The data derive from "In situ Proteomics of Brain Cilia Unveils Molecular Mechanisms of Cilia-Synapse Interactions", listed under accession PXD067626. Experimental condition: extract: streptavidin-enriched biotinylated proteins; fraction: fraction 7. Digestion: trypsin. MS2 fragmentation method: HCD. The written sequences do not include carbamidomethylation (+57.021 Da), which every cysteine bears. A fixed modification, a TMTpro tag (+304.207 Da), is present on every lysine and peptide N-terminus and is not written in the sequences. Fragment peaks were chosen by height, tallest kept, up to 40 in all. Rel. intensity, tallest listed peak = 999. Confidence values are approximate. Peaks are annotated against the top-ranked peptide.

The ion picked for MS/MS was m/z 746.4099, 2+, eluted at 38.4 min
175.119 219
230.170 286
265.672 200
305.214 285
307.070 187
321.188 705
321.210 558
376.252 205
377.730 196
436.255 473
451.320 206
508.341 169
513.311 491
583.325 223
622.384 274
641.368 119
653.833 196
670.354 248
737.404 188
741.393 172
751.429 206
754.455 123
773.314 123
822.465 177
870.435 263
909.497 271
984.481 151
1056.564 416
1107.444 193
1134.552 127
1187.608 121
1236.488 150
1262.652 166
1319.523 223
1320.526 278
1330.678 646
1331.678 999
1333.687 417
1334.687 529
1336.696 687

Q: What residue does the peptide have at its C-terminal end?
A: That is lysine (K).

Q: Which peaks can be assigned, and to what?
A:
  451.32 y1
  508.34 y2
  622.38 y3
  751.43 y4
  822.47 y5
  909.50 y6
  1056.56 y7
  436.26 b1
  583.33 b2
  670.35 b3
  741.39 b4
  870.44 b5
  984.48 b6
  737.40 parent-H2O++
  305.21 intact tag

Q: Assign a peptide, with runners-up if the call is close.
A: MFSAENGK
Estimated confidence: 99%

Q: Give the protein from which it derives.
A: Transaldolase (Taldo1, Q93092), residues 330 to 337.

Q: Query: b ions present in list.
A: b1, b2, b3, b4, b5 and b6.